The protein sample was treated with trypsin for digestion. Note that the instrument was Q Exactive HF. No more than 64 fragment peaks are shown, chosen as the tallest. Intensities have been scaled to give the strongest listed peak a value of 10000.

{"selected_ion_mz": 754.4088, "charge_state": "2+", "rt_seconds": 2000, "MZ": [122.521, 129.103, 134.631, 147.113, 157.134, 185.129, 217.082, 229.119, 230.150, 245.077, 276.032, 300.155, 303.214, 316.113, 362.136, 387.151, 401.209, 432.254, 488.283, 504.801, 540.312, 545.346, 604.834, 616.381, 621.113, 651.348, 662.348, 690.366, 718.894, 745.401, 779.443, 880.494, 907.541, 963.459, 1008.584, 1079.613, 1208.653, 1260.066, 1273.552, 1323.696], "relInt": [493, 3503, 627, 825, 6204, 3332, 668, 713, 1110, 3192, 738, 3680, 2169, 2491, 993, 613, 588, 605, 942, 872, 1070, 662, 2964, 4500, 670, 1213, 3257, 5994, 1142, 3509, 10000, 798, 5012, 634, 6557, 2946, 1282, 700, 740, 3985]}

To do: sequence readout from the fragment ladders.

In neutral form, the 2+ precursor at m/z 754.4088 has a mass of 1506.803 Da.

Reading the y ions from the C-terminus, with water plus a proton (19.018) as the start:
y1 147.113: +128.095 = K
y2 303.214: +156.101 = R
y3 432.254: +129.040 = E
y4 545.346: +113.092 = L/I
y5 616.381: +71.035 = A
y6 779.443: +163.062 = Y
y7 907.541: +128.098 = K
y8 1008.584: +101.043 = T
y9 1079.613: +71.029 = A
y10 1208.653: +129.040 = E
y11 1323.696: +115.043 = D
MH+ exceeds the last y ion by 184.11, corresponding to a gap that fits A + L/I (order open)

Series: b; read from: N-terminus; start: a proton (1.007):
b2 185.129: +184.122 = a gap that fits A + L/I (order open)
b3 300.155: +115.026 = D
b 963.459: +663.304 = a gap, not read here

From these steps alone: [184.122]DEATKYALERK. I and L are not distinguished.

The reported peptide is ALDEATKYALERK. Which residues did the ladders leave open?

184.122: AL, 184.121 by calculation
Whole peptide: calculated 1506.804 Da, measured 1506.803.

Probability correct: 0.99
Assignments: 129.103 y1-H2O; 147.113 y1; 157.134 a2; 185.129 b2; 217.082 int(DE-CO); 229.119 int(LD); 230.150 int(TK); 245.077 int(DE); 300.155 b3; 303.214 y2; 316.113 int(DEA); 432.254 y3; 504.801 y8 2+; 540.312 y9 2+; 545.346 y4; 604.834 y10 2+; 616.381 y5; 662.348 y11 2+; 718.894 y12 2+; 745.401 parent-H2O 2+; 779.443 y6; 907.541 y7; 963.459 b9; 1008.584 y8; 1079.613 y9; 1208.653 y10; 1323.696 y11